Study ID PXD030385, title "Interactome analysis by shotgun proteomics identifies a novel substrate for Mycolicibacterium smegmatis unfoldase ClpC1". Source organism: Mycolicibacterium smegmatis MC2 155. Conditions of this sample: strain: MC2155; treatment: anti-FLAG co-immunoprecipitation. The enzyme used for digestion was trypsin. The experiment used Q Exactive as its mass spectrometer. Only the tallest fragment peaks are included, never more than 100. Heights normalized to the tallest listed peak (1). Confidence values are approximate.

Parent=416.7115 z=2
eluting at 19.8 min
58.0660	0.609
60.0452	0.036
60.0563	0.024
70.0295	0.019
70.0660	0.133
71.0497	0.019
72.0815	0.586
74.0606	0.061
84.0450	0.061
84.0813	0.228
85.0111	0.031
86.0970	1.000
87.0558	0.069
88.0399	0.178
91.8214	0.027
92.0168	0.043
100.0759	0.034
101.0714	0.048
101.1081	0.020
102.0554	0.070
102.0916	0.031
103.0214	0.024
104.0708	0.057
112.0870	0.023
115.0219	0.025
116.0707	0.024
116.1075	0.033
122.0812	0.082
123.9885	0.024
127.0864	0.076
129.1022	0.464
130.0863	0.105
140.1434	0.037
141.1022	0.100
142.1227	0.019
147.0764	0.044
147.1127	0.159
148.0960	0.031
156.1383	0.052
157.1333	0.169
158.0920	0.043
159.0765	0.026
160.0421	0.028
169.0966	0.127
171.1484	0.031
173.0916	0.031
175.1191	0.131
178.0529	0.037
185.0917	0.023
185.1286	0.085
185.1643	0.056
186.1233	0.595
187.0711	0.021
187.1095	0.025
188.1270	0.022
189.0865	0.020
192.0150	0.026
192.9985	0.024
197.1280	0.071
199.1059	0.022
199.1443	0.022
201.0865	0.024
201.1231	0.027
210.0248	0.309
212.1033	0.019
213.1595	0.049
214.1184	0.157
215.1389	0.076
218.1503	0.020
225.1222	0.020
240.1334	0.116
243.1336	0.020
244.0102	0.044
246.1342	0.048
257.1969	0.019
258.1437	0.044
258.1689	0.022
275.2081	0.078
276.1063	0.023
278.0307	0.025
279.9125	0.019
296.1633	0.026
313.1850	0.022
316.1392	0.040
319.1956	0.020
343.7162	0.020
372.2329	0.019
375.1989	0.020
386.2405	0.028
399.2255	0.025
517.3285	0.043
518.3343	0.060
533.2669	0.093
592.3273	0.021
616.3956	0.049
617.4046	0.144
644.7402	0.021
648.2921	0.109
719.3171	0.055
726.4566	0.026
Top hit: LADGTAER
Estimated probability: 80%
Other contenders: another sequence or form - 20%
Measured neutral mass: 831.408 Da
Fragment matches:
  74.0606 imm(T)
  84.0450 imm(E-18)
  86.0970 imm(L/I)
  88.0399 imm(D)
  102.0554 imm(E)
  112.0870 imm(R-17)
  157.1333 a2
  158.0920 y1-17
  175.1191 y1
  185.1286 b2
  316.1392 y6-17^2
  375.1989 y3
  533.2669 y5
  648.2921 y6